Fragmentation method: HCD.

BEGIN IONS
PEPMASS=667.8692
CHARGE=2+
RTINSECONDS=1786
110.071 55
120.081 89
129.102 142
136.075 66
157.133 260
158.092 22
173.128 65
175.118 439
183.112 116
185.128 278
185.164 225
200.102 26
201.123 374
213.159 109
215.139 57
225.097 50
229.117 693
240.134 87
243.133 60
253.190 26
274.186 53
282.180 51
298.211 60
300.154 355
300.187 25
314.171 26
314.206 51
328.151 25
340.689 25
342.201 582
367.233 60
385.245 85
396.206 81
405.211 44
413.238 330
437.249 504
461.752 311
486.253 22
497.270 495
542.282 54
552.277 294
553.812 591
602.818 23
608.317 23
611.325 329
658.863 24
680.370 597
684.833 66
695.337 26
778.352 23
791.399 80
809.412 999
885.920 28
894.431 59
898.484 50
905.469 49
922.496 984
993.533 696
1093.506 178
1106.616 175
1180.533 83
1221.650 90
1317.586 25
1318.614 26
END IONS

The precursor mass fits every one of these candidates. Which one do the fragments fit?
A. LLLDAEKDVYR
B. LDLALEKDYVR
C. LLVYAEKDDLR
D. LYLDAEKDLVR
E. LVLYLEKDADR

B. How many b and y ions match? 10 for A, 20 for B, 3 for C, 4 for D and 4 for E.

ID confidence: 0.99
Peak annotations: 136.08 immonium Y | 157.13 internal LA-CO | 158.09 y1-NH3 | 175.12 y1 | 185.13 internal LA | 201.12 a2 | 215.14 internal LE-CO | 229.12 b2 | 243.13 internal LE | 274.19 y2 | 298.21 internal LAL | 300.15 internal DLA | 314.17 internal ALE | 314.21 a3 | 340.69 y5++ | 342.20 b3 | 385.25 a4 | 396.21 y6-H2O++ | 405.21 y6++ | 413.24 b4 | 437.25 y3 | 461.75 y7++ | 486.25 internal LEKD | 497.27 y8++ | 552.28 y4 | 553.81 y9++ | 602.82 y10-NH3++ | 611.33 y10++ | 658.86 parent-H2O++ | 680.37 y5 | 791.40 y6-H2O | 809.41 y6 | 898.48 b8 | 905.47 y7-NH3 | 922.50 y7 | 993.53 y8 | 1106.62 y9 | 1221.65 y10